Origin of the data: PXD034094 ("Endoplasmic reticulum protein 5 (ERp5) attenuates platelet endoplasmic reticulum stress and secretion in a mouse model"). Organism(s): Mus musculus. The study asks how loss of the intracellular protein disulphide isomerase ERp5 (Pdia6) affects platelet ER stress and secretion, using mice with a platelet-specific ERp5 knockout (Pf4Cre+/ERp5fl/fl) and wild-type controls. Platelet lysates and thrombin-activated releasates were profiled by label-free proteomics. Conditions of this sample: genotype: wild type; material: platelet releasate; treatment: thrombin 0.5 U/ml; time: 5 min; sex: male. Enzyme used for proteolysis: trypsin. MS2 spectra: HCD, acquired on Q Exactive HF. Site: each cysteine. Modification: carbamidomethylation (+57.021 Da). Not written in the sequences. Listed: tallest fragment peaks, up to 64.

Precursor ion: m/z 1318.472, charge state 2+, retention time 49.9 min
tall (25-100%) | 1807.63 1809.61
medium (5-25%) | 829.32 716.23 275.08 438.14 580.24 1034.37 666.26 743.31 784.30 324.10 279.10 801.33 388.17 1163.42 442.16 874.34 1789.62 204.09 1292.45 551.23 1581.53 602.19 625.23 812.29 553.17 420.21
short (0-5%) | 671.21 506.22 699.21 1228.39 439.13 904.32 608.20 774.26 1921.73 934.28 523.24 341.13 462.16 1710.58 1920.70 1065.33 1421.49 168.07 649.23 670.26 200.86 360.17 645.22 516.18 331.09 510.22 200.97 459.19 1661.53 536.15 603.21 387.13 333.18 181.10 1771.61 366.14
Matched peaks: y3 +GEK at 333.18, y4 +S at 420.21, y5 +C at 580.24, y6 +Y at 743.31, y7 +M at 874.34, y8 +C at 1034.37, y9 +E at 1163.42, y10 +E at 1292.45, y11 +E at 1421.49, y12 +C at 1581.53, y13 +E at 1710.58, y14 +P at 1807.63, y14++ at 904.32, y15 +I at 1920.70, b2 +YD at 279.10, b3 +Y at 442.16, b4 +C at 602.19, b5 +N at 716.23, b6 +I at 829.32, y14-H2O at 1789.62, b5-NH3 at 699.21, b6-NH3 at 812.29, a6 at 801.33, int. CN at 275.08, int. YC at 324.10, int. PEC at 387.13, int. CNI at 388.17, int. YCN at 438.14, int. PECE at 516.18, int. YCNI at 551.23, int. DYCN at 553.17, int. PECEE at 645.22, int. PECEEE at 774.26
ID: YDYCNIPECEEECMYCSGEK, 99%
Elemental formula: C107H154N26O42S5
Matched intensity: 67%
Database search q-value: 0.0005
Source protein: Plasminogen (Plg, P20918)
Taxon: Mus musculus
Order not fixed by the main ion series: Y1-D2, G18-K20